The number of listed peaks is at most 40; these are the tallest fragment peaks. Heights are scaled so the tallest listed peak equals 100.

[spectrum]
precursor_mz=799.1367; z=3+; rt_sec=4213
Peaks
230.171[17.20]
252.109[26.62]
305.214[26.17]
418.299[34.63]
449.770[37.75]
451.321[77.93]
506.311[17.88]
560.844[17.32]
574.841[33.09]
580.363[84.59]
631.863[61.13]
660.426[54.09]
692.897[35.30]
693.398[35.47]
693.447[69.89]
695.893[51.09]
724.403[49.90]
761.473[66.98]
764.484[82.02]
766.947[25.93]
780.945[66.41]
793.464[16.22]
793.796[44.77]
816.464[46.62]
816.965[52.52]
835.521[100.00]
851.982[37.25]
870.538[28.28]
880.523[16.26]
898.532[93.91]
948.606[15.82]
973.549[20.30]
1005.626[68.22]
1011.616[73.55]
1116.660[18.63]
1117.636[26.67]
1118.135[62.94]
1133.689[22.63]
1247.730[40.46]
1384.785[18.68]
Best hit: [TMTpro]-LLETHIHNQGLAAIEK[TMTpro]
Conf.: 99%
Other candidates: none found
Modified residues: a TMTpro tag on the N-terminus and a TMTpro tag on K16
Monoisotopic mass: 2394.3880 Da
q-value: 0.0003
Protein: Cullin-1 (Cul1, Q9WTX6)
Annotated peaks:
- 252.109: internal-HN
- 305.214: tag ion
- 418.299: b1+
- 449.770: b5++
- 451.321: y1+
- 506.311: b6++
- 574.841: b7++
- 580.363: y2+
- 631.863: b8++
- 660.426: b3+
- 692.897: y10++
- 693.398: y10++ isotope
- 693.447: y3+
- 695.893: b9++
- 724.403: b10++
- 761.473: b4+
- 764.484: y4+
- 780.945: b11++
- 793.464: parent-NH3+++
- 793.796: parent-NH3+++ isotope
- 816.464: b12++
- 816.965: b12++ isotope
- 835.521: y5+
- 851.982: b13++
- 870.538: a5+
- 880.523: b5-H2O+
- 898.532: b5+
- 948.606: y6+
- 1005.626: y7+
- 1011.616: b6+
- 1116.660: y8-NH3+
- 1133.689: y8+
- 1247.730: y9+
- 1384.785: y10+

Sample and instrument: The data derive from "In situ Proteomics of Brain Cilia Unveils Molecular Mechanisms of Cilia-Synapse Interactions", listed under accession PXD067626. The sample derives from Mus musculus. Sample conditions: extract: streptavidin-enriched biotinylated proteins; fraction: fraction 7. Digestion of the proteins employed trypsin. The experiment used HCD for fragmentation.